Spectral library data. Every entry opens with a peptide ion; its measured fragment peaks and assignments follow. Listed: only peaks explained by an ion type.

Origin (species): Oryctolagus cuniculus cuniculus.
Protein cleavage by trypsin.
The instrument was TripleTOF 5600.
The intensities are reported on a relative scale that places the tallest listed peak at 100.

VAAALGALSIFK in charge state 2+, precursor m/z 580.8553
120.080 100 imm. F
130.087 14 y1-NH3
143.118 56 a2
147.113 28 y1
171.113 45 b2
242.148 63 b3
294.185 24 y2
313.188 27 b4
329.180 17 internal-GALS
735.441 50 y7
848.537 31 y8
919.559 27 y9
990.583 23 y10
Posterior probability: 0.99

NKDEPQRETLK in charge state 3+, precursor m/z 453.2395
129.102 100 y1-H2O
130.086 57 y1-NH3
147.113 56 y1
226.118 83 b2-NH3
243.146 15 b2
341.145 18 b3-NH3
358.174 16 b3
436.253 68 y7++
487.214 15 b4
511.263 20 internal-EPQR
540.767 14 b9-H2O++
612.314 46 internal-PQRET
622.330 33 y10++
629.358 16 y5-NH3
646.391 13 y5
774.449 17 y6
871.500 98 y7
982.533 19 y8-H2O
1000.542 22 y8
1097.565 13 y9-H2O
1115.574 55 y9
Posterior probability: 0.99

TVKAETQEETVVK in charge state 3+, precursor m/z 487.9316
102.055 14 imm. E
129.102 72 y1-H2O
130.086 17 y1-NH3
173.128 100 y3++
201.121 44 b2
246.182 62 y2
330.165 17 internal-ETV
345.253 20 y3
360.141 26 internal-EET
382.251 11 b4-H2O
430.229 13 internal-KAET
446.294 32 y4
529.300 22 b5
558.284 11 y10-H2O++
575.337 35 y5
612.330 10 b6-H2O
622.336 12 y11-H2O++
686.381 12 y6-H2O
687.347 12 y6-NH3
704.384 65 y6
815.417 19 y7-NH3
832.436 13 y7
Posterior probability: 0.99

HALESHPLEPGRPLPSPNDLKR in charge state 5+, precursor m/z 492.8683
110.072 100 imm. H
158.090 8 y1-NH3
175.121 20 y1
181.106 13 a2
200.136 7 y3-NH3++
209.102 25 b2
225.097 9 internal-SH
266.162 6 y4++
303.216 12 y2
304.177 17 b3-H2O
330.168 8 internal-LES
340.187 11 internal-PLE
416.302 11 y3
451.228 7 b4
531.317 11 y4
538.258 18 b5
628.345 13 y5-NH3
645.363 13 y5
650.364 9 internal-PLEPGR
657.310 7 b6-H2O
742.422 15 y6
926.508 10 y8
1446.832 10 y13
Posterior probability: 0.99

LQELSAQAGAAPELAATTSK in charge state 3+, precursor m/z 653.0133
101.072 44 imm. Q
129.103 43 y1-H2O
130.087 45 y1-NH3
147.113 21 y1
200.104 39 internal-AGA
225.126 24 b2-NH3
234.143 28 y2
242.150 70 b2
298.140 35 internal-APE
335.193 33 y3
340.189 100 internal-PEL
371.194 98 b3
411.225 65 internal-APEL
436.244 52 y4
482.266 39 internal-PELAA
484.283 26 b4
507.278 60 y5
553.291 48 b5-H2O
578.316 64 y6
624.343 35 b6-H2O
642.354 35 b6
691.403 71 y7
753.368 24 b7-NH3
770.402 42 b7
820.442 49 y8
899.476 28 y9-H2O
917.496 32 y9
988.518 32 y10
Posterior probability: 0.99